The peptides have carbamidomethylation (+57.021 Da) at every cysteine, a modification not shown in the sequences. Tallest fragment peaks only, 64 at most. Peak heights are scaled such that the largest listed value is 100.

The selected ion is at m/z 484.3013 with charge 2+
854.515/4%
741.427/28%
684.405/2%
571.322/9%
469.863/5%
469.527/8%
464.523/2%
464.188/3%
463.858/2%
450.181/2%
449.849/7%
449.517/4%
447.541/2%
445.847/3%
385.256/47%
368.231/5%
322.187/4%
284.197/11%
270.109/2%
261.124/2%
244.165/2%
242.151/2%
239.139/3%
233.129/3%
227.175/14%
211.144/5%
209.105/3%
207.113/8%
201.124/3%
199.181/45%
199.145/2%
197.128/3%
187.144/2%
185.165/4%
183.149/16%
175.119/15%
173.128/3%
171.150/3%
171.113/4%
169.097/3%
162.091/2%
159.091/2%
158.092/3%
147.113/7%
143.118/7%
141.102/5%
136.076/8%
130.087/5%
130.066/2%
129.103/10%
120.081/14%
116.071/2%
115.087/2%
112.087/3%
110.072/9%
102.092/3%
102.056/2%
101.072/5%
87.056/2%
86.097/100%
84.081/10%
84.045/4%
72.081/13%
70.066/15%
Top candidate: LLGIADPLR, 0.99
Modified residues: none
Chemical formula: C44H78N12O12
Precursor mass error: +1.9 ppm
Protein match: BTB domain-containing protein (CELE_R10E4.1, Q21899)
Position in protein: 342-350
Protein's organism: Caenorhabditis elegans
Precursor neutral mass: 966.588 Da
Peak identities: 70.066 imm P | 86.097 imm L/I | 112.087 imm R-NH3 | 143.118 int LG-CO | 158.092 y1-NH3 | 171.113 int LG | 175.119 y1 | 183.149 int PL-CO | 199.181 a2 | 211.144 int PL | 227.175 b2 | 242.151 int GIA | 284.197 b3 | 368.231 y3-NH3 | 385.256 y3 | 571.322 y5 | 684.405 y6 | 741.427 y7 | 854.515 y8

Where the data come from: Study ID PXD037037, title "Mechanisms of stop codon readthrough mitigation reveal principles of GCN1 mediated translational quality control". Organisms in this study: Caenorhabditis elegans and Homo sapiens. Proteolysis: trypsin. Acquisition: HCD on Q Exactive HF.